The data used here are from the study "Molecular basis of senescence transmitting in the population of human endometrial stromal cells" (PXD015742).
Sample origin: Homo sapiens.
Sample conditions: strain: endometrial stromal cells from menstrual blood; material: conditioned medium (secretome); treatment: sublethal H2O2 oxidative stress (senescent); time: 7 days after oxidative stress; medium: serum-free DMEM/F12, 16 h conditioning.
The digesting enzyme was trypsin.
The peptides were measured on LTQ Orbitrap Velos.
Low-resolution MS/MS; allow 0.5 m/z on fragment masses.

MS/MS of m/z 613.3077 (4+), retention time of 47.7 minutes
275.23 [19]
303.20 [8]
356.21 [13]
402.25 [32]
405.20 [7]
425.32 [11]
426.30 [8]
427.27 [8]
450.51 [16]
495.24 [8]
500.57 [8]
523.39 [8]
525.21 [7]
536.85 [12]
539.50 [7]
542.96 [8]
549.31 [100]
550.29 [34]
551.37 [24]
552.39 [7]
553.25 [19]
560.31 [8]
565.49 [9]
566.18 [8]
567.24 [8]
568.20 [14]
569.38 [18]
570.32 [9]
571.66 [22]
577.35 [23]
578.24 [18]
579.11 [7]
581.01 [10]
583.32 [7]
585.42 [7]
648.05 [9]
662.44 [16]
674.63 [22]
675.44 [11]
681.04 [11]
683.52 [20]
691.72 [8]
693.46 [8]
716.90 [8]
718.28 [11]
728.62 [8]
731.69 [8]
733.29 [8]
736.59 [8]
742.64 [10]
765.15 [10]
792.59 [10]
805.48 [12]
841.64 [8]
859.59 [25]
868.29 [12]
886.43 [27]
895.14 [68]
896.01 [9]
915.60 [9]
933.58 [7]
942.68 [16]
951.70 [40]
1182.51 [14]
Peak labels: y4 (549.31), b16²⁺ (895.14), b17²⁺ (951.70), y4 iso1 (550.29), y3 (402.25), b15²⁺ (859.59), y4²⁺ (275.23), y10²⁺ (569.38), y5 (662.44), b17-H2O²⁺ (942.68), b10-H2O (1182.51), b3-H2O (356.21), y6 (733.29), y10-H2O²⁺ (560.31), y2 (303.20)
Plausible peptides: {"ELMGPWNKDEISTTDAIFVQR": 0.90}
Modifications: none; Formula: C108H168N28O35S; Monoisotopic mass: 2449.1948 Da; Mass error: +2.8 ppm; Bond coverage: 6 of 20; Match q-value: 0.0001; Neutral mass: 2449.202 Da; Residues the ladder does not order: E1-I11, S12-D15, Q20-R21